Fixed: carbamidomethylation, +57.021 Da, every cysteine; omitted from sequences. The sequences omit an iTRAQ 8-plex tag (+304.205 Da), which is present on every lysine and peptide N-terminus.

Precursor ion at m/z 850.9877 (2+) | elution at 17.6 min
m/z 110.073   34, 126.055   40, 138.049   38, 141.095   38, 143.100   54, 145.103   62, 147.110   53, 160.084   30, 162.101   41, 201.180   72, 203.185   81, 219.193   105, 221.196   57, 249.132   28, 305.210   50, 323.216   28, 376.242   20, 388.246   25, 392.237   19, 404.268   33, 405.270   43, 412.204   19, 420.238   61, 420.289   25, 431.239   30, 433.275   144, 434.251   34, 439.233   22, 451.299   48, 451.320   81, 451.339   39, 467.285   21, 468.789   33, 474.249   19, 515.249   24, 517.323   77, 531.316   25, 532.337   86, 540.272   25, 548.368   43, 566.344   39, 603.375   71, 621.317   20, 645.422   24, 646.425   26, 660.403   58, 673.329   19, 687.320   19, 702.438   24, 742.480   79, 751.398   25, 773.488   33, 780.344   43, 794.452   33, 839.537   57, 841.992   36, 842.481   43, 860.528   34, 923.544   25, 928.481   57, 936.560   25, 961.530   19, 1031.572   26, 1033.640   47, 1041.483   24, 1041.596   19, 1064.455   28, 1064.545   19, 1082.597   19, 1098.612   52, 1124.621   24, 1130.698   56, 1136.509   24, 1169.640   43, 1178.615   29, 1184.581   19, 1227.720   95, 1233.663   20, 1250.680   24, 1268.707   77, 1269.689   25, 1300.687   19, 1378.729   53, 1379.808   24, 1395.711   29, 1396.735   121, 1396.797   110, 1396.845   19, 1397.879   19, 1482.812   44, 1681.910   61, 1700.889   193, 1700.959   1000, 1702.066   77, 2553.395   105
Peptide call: QVAGLSFQDK (prob. 99%)
PTMs: only the fixed ones
Calculated monoisotopic mass: 1699.9718 Da
Mass error: -6.5 ppm
Explained intensity: 18%
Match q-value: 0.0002
Assigned peaks: 433.275 -> b1; 532.337 -> b2; 451.320 -> y1; 1268.707 -> y9; 603.375 -> b3; 660.403 -> b4; 1098.612 -> y7; 405.270 -> a1; 842.481 -> precursor-NH3^2+; 1169.640 -> y8; 566.344 -> y2; 841.992 -> precursor-H2O^2+; 860.528 -> b6; 773.488 -> b5; 1250.680 -> b9; 1233.663 -> b9-NH3; 1041.596 -> y6

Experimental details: Sample: Arachis hypogaea. The protease used was trypsin. The mass spectrometer used for acquisition was TripleTOF 5600.